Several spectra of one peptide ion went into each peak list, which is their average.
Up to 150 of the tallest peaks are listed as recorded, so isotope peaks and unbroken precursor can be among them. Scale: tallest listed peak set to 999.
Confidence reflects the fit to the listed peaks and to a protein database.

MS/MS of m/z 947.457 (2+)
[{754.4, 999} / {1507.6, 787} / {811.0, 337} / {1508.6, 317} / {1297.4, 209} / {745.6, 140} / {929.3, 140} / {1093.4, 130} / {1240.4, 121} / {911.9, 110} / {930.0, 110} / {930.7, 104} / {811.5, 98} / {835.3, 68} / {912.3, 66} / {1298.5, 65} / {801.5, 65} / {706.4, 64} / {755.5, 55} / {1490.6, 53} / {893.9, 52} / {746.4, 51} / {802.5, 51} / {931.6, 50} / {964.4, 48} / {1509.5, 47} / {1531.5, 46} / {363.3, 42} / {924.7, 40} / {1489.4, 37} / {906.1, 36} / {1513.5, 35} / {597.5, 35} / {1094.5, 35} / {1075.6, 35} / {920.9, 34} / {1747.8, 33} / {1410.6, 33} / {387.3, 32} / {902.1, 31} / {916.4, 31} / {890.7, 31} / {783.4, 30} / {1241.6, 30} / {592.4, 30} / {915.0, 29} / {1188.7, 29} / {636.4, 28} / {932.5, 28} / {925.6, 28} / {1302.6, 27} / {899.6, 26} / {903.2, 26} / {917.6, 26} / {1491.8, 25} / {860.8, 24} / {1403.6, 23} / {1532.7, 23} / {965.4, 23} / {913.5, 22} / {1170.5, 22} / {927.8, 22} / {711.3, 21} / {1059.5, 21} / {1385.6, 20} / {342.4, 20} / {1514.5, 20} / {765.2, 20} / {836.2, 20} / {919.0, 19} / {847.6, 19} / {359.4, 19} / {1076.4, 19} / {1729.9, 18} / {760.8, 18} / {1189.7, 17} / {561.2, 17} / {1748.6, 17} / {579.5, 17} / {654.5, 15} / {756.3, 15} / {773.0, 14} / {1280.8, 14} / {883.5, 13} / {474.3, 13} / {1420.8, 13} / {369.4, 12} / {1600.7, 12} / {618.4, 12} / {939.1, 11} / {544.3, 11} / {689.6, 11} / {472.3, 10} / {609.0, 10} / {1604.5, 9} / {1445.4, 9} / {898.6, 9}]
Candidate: SSVLPLGFEEENTQSEK
Est. probability: 99%
Elemental formula: C81H128N20O32
Calculated monoisotopic mass: 1892.9004 Da
Matched intensity: 70%
Protein match: mRNA cleavage and polyadenylation factor clp1 (clp1, Q10299)
Labelled peaks:
y3+	363.3
y5+	592.4
y6+	706.4
y7+	835.3
y8+	964.4
y9+	1093.4
y10+	1240.4
y11+	1297.4
y12+	1410.6
y13+	1507.6
y13++	754.4
y14++	811.0
b4+	387.3
b8+	801.5
b9+	930.7
b10+	1059.5
b11+	1188.7
b12+	1302.6
b13+	1403.6
b14+	1531.5
b16+	1747.8
y13-NH3+	1490.6
y13-H2O++	745.6
b7-H2O+	636.4
b8-H2O+	783.4
b9-H2O+	912.3
b11-H2O+	1170.5
b13-H2O+	1385.6
y7+ 13C	836.2
b9+ 13C	931.6
y8+ 13C	965.4
y9+ 13C	1094.5
b11+ 13C	1189.7
y10+ 13C	1241.6
y11+ 13C	1298.5
y13+ 13C	1508.6
b14+ 13C	1532.7

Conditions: The sample was prepared from Schizosaccharomyces pombe. Ions fragmented via CID. Fragment m/z values are accurate only to about 0.5.